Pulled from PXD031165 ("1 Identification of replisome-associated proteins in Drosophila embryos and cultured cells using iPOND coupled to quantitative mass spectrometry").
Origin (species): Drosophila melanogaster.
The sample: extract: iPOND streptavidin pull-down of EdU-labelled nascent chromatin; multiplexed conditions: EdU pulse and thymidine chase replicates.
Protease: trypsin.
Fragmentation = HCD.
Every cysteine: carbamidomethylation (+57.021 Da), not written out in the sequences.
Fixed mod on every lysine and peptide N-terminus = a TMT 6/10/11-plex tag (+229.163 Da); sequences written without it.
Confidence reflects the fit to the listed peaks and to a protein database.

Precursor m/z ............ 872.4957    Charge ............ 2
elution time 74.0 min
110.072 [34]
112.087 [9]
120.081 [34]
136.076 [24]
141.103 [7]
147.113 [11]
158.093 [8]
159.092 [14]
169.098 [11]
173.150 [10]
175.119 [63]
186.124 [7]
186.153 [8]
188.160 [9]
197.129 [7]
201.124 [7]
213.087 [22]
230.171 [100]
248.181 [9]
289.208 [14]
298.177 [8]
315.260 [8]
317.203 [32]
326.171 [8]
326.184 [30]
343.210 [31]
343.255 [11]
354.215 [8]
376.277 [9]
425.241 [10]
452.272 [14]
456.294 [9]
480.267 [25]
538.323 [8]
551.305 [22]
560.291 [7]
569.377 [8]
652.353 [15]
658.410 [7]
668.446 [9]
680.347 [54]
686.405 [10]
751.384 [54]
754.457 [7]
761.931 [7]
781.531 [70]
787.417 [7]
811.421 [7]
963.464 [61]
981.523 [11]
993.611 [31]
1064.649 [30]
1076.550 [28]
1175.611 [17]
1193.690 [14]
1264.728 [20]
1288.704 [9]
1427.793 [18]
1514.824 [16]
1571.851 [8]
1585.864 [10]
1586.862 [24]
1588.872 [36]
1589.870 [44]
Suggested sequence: SYAEAPDIVLLPAR
Probability correct: 99%
Could also be: none
Mods: only the fixed ones | Monoisotopic mass: 1742.9770 Da | Mass error: -0.1 ppm | Taxon: Drosophila melanogaster | Neutral mass: 1742.977 Da | Order taken from the database: P6-D7, P12-A13
Peak identities: y1 +R (175.119); y3 +PA (343.210); y4 +L (456.294); y5 +L (569.377); y6 +V (668.446); y7 +I (781.531); y9 +PD (993.611); y10 +A (1064.649); y11 +E (1193.690); y12 +A (1264.728); y13 +Y (1427.793); b1 +S (317.203); b2 +Y (480.267); b3 +A (551.305); b4 +E (680.347); b5 +A (751.384); b7 +PD (963.464); b8 +I (1076.550); b9 +V (1175.611); b10 +L (1288.704); y1-NH3 (158.093); y3-NH3 (326.184); a1 (289.208); a2 (452.272); a4 (652.353); internal AP-CO (141.103); internal AP (169.098); internal PD (213.087); internal PDI (326.171); internal PDIV (425.241); internal PDIVL (538.323); R-NH3 immonium (112.087); Y immonium (136.076); tag ion (230.171)